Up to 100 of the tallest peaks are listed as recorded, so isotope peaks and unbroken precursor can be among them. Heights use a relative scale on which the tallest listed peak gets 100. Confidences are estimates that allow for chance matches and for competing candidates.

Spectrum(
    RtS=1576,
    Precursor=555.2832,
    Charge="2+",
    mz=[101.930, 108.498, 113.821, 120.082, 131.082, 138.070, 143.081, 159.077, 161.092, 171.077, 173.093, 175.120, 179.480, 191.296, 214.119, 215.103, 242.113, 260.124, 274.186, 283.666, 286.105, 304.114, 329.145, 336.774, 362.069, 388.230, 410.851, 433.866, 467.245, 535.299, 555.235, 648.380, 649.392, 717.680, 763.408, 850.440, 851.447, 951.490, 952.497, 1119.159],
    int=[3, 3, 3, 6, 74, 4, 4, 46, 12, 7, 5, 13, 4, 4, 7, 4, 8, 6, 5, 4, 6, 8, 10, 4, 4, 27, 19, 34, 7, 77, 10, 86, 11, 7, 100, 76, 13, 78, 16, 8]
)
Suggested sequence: SATSDLFNVR - 0.99
Modifications: none | Formula: C47H76N14O17 | Theoretical neutral mass: 1108.5513 Da | Explained intensity: 82% | Bond coverage: 8 of 9 | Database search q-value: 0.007 | Protein: Carbohydrate binding domain cbm49 protein (ACA1_245650, L8GK98) | Measured neutral mass: 1108.552 Da | Specificity: one end was not made by the enzyme
Peak annotations: y6 = 763.408, y5 = 648.380, y8 = 951.490, y4 = 535.299, y7 = 850.440, a2 = 131.082, b2 = 159.077, y3 = 388.230, y8 isotope = 952.497, y1 = 175.120, y7 isotope = 851.447, b4-H2O = 329.145, int TSD = 304.114, b3-H2O = 242.113, int NV = 214.119, y8-H2O 2+ = 467.245, int TSD-H2O = 286.105, b3 = 260.124, immonium F = 120.082, int AT = 173.093, y2 = 274.186

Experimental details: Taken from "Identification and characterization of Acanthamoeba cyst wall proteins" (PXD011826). The sample was prepared from Acanthamoeba castellanii str. Neff. Recorded for this sample: strain: Neff; material: purified mature cyst walls. Digestion of the proteins employed trypsin.